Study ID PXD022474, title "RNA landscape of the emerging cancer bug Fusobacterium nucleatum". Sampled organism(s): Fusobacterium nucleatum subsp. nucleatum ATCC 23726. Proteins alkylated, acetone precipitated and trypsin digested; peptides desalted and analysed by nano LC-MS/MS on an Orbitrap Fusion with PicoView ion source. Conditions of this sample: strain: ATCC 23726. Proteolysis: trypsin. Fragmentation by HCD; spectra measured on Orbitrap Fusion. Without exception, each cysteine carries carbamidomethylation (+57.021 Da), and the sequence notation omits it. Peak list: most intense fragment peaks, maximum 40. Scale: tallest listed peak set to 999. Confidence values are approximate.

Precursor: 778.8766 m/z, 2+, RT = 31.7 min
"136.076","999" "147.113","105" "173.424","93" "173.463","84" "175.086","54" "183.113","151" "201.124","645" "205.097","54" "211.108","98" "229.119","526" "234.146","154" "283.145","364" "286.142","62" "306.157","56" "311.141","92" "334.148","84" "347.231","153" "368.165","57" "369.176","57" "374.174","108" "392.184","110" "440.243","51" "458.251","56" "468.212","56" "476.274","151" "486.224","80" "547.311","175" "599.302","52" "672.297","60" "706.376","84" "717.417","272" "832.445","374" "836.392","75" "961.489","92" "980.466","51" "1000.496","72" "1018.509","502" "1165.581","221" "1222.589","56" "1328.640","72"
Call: EVYFGEN[Deamidated]GLAELSK, very high
Molecular formula: C70H105N15O25; Calculated mass: 1555.7406 Da; Precursor error: -1.3 ppm; Protein match: 1-deoxy-D-xylulose 5-phosphate reductoisomerase (dxr, Q8R622); Organism: Fusobacterium nucleatum; Observed mass: 1555.739 Da; Stretches of unproven order: E1-V2, G8-L9
Annotation: 136.08 [Y immonium] | 201.12 [a2+] | 229.12 [b2+] | 1018.51 [y10+] | 832.45 [y8+] | 283.15 [int(YF-CO)] | 717.42 [y7+] | 1165.58 [y11+] | 547.31 [y5+] | 234.15 [y2+] | 347.23 [y3+] | 476.27 [y4+] | 392.18 [b3+] | 374.17 [b3-H2O+] | 147.11 [y1+] | 211.11 [b2-H2O+] | 961.49 [y9+] | 311.14 [int(YF)] | 1000.50 [y10-H2O+] | 1328.64 [y12+] | 286.14 [int(N[Deamidated]GL)] | 368.17 [int(YFG)] | 205.10 [int(FG)]